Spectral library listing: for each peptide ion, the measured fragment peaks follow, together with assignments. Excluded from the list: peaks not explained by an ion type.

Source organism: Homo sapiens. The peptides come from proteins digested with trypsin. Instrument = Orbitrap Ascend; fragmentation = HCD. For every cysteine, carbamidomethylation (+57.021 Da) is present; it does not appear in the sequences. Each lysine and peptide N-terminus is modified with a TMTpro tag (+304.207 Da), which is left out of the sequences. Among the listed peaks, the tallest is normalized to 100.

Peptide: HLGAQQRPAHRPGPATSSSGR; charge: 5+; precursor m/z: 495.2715
639.997 | 100 [y19^3+]
442.273 | 56 [b1]
677.691 | 47 [y20^3+]
110.071 | 25 [imm H]
221.640 | 23 [b1^2+]
620.990 | 20 [y18^3+]
689.353 | 16 [y14^2+]
414.279 | 13 [a1]
916.449 | 12 [y10]
305.214 | 11 [whole tag]
493.235 | 9 [y5]
597.311 | 8 [y17^3+]
406.205 | 8 [y4]
306.693 | 6 [b3^2+]
319.173 | 4 [y3]
594.285 | 4 [y6]
492.071 | 4 [parent-NH3^5+ iso1]
822.920 | 4 [y16-NH3^2+]
175.119 | 3 [y1]
554.624 | 3 [y16^3+]
158.092 | 3 [y1-NH3]
278.183 | 3 [b2^2+]
215.114 | 2 [y2-NH3]
665.322 | 2 [y7]
627.020 | 2 [b15^3+]
491.868 | 2 [parent-NH3^5+]
342.212 | 2 [b4^2+]
762.372 | 2 [y8]
528.268 | 2 [y11-NH3^2+]
232.141 | 2 [y2]
Reliability: very high

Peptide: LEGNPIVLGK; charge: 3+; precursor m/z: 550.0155
718.406 | 100 [b4]
508.341 | 39 [y2]
621.426 | 21 [y3]
720.494 | 17 [y4]
183.149 | 14 [PI-CO internal]
547.341 | 9 [b2]
604.363 | 7 [b3]
418.299 | 7 [b1]
451.320 | 6 [y1]
690.411 | 6 [a4]
928.541 | 5 [b6]
172.072 | 4 [GN internal]
211.144 | 3 [PI internal]
701.378 | 2 [b4-NH3]
815.460 | 2 [b5]
305.215 | 2 [whole tag]
900.547 | 2 [a6]
1027.612 | 1 [b7]
700.396 | 1 [b4-H2O]
390.304 | 1 [a1]
911.519 | 1 [b6-NH3]
Reliability: very high